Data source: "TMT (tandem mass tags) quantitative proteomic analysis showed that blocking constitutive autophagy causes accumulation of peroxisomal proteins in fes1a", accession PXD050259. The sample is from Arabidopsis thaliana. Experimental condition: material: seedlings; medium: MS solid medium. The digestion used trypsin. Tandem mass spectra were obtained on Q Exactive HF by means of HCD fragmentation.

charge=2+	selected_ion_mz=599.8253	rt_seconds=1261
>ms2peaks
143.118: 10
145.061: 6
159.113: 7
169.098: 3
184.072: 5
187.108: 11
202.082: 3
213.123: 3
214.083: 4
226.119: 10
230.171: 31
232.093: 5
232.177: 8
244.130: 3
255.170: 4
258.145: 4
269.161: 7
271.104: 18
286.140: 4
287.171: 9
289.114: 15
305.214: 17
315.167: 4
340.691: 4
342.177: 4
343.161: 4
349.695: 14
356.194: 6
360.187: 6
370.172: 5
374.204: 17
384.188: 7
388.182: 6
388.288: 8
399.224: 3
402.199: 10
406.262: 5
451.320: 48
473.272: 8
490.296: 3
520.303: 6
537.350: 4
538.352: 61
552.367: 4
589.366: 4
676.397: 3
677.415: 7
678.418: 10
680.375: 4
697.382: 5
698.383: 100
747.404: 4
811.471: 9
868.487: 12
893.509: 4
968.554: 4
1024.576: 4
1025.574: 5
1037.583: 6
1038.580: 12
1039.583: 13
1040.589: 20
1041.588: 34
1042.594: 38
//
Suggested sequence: VSGSGIC[Carbamidomethyl]SK[TMTpro]
Chance of being right: 0.99
Formula: C43[13C]7H88N12[15N]2O17S
Monoisotopic mass: 1197.6348 Da
Explained intensity: 47%
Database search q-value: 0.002
Observed mass: 1197.636 Da
Residues the ladder does not order: V1-S2
Peak assignments:
| m/z | ion |
|---|---|
| 451.32 | y1 |
| 538.35 | y2 |
| 698.38 | y3 |
| 811.47 | y4 |
| 868.49 | y5 |
| 187.11 | b2 |
| 244.13 | b3 |
| 388.18 | b5 |
| 680.38 | y3-H2O |
| 169.10 | b2-H2O |
| 226.12 | b3-H2O |
| 370.17 | b5-H2O |
| 159.11 | a2 |
| 360.19 | a5 |
| 184.07 | internal-GSG-H2O |
| 202.08 | internal-GSG |
| 214.08 | internal-SGS-H2O |
| 232.09 | internal-SGS |
| 258.15 | internal-SGI |
| 289.11 | internal-SGSG |
| 315.17 | internal-GSGI |
| 305.21 | whole tag |